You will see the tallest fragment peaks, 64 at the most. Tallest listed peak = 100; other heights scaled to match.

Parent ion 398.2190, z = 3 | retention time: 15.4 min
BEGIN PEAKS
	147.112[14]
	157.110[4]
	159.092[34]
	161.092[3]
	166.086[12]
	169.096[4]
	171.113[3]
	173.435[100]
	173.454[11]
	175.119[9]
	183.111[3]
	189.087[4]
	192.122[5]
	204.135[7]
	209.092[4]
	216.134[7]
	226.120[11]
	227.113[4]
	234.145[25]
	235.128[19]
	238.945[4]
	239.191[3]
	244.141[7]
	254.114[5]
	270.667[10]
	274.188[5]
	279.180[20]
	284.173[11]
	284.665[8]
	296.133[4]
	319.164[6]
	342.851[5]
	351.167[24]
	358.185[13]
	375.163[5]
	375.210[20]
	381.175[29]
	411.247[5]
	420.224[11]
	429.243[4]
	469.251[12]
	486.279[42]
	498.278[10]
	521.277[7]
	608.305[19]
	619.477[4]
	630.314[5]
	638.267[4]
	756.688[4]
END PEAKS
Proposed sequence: RSNKVSTWSK
Est. probability: 0.99
Other candidates: nothing close
PTMs: none
Calculated mass: 1191.6360 Da
Cleavages seen: 8 of 9
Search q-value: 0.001
From protein: Hydrolase (CD630_20080, Q187X6)
Residues: 253-262
Species: Clostridioides difficile
Observed mass: 1191.635 Da
Fragment ions:
147.11	y1
159.09	immonium W
216.13	y2-H2O
227.11	b2-NH3
234.15	y2
235.13	b4-NH3²⁺
244.14	b2
284.17	b5-H2O²⁺
284.67	b5-NH3²⁺
358.19	b3
420.22	y3
429.24	int. SNKV
469.25	b4-NH3
486.28	b4
521.28	y4
608.31	y5

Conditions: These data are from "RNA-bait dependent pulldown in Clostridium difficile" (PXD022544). The sample was prepared from Clostridioides difficile 630. Sample conditions: strain: 630; material: cell lysate; extract: RNA-bait pull-down eluate (streptavidin beads). Peptides were produced with trypsin as the protease. Instrument used: Orbitrap Fusion. Fragmentation used: HCD.